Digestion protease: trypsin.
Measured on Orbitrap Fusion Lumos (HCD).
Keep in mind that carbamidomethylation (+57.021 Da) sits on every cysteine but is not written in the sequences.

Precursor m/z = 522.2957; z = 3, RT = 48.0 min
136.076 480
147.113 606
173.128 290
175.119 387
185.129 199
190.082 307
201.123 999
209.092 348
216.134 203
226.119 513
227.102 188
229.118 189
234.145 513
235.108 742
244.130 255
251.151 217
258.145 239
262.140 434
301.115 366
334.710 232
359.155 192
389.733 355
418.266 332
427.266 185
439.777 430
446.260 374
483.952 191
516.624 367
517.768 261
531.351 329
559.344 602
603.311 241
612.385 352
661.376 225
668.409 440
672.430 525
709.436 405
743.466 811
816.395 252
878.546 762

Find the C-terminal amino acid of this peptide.
K, lysine.

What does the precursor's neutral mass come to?
Applying (m/z − 1.00728) × 3 yields 1563.865 Da.

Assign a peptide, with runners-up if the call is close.
1. DKDLNTPLHLAISK	99%

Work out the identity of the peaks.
{"147.11": "y_1", "185.13": "internal-LA", "201.12": "y_4-NH3^2", "216.13": "a_2", "226.12": "b_2-H2O", "227.10": "b_2-NH3", "229.12": "internal-DL", "234.15": "y_2", "244.13": "b_2", "251.15": "internal-LH", "334.71": "y_6^2", "359.16": "b_3", "418.27": "y_4", "439.78": "y_8^2", "483.95": "y_13^3", "516.62": "precursor-NH3^3", "517.77": "b_9^2", "531.35": "y_5", "661.38": "y_12^2", "668.41": "y_6", "878.55": "y_8"}